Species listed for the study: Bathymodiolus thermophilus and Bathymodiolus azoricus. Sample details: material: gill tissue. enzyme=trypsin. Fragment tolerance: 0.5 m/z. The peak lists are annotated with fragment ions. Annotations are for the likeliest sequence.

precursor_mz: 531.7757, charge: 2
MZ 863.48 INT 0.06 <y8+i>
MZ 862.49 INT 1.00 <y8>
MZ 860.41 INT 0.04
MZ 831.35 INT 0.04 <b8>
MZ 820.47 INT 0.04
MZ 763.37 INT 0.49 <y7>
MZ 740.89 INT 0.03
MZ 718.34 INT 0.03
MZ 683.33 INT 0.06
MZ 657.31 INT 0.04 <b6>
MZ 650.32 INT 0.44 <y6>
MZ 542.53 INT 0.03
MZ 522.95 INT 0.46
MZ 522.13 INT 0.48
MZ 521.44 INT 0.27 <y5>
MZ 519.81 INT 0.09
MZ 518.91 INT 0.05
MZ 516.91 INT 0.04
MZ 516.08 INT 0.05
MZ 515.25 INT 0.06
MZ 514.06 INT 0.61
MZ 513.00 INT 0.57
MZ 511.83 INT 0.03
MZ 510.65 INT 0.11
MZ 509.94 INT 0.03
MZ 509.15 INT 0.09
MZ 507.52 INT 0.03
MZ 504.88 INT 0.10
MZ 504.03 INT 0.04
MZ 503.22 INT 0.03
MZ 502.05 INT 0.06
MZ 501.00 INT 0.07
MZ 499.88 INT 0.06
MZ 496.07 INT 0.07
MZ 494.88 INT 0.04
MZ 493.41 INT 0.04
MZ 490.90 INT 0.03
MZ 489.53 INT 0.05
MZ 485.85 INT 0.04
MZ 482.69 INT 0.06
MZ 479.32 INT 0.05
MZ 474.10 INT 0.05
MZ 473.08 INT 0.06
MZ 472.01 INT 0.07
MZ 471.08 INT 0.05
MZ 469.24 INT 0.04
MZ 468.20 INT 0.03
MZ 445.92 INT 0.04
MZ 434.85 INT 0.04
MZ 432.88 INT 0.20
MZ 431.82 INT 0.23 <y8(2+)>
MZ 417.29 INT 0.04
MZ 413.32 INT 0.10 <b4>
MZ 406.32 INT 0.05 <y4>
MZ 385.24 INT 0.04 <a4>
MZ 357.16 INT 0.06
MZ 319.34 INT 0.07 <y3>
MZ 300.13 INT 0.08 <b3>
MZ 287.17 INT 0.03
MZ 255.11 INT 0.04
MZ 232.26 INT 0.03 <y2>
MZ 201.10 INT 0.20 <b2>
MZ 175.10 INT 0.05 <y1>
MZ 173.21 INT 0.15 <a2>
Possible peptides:
- TVVIEDSSGR: 99%
Modifications: none
Molecular formula: C43H75N13O18
Monoisotopic mass: 1061.5353 Da
Mass error: +1.5 ppm
Stretches of unproven order: T1-V2